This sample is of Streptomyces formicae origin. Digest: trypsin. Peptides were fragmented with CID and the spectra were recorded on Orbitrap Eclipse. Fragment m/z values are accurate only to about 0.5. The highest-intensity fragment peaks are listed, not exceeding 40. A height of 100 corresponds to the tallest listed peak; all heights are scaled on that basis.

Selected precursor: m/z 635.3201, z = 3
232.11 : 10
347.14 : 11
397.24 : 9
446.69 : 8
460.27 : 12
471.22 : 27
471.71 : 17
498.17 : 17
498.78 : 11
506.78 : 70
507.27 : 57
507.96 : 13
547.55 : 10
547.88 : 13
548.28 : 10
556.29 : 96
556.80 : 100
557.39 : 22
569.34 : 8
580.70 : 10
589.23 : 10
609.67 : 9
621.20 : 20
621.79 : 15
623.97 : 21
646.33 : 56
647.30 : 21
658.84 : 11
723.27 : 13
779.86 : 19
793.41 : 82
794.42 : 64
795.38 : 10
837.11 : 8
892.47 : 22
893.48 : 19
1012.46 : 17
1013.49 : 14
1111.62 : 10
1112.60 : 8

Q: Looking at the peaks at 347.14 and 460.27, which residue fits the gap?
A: The gap amounts to 113.13; the matching residue is leucine or isoleucine (L/I) at residue mass 113.08.

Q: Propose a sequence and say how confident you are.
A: (tmtpro)-TYSNNGAVFGELDGR
Confidence: very high, 99%

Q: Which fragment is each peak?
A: 232.11 [y2]; 347.14 [y3]; 397.24 [y7^2]; 446.69 [y8^2]; 460.27 [y4]; 471.22 [b6^2]; 506.78 [b7^2]; 556.29 [b8^2]; 569.34 [b2]; 589.23 [y5]; 646.33 [y6]; 647.30 [y6 isotope]; 723.27 [b11^2]; 779.86 [b12^2]; 793.41 [y7]; 837.11 [b13^2]; 892.47 [y8]; 1012.46 [b7]; 1013.49 [b7 isotope]; 1111.62 [b8]; 1112.60 [b8 isotope]

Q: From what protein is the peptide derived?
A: Alpha-N-acetylglucosaminidase (KY5_2214, A0A291Q6K1), residues 862 to 876.

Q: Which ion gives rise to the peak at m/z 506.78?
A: It is b7^2 at m/z 506.78: the first 7 residues (TYSNNGA), charge 2+.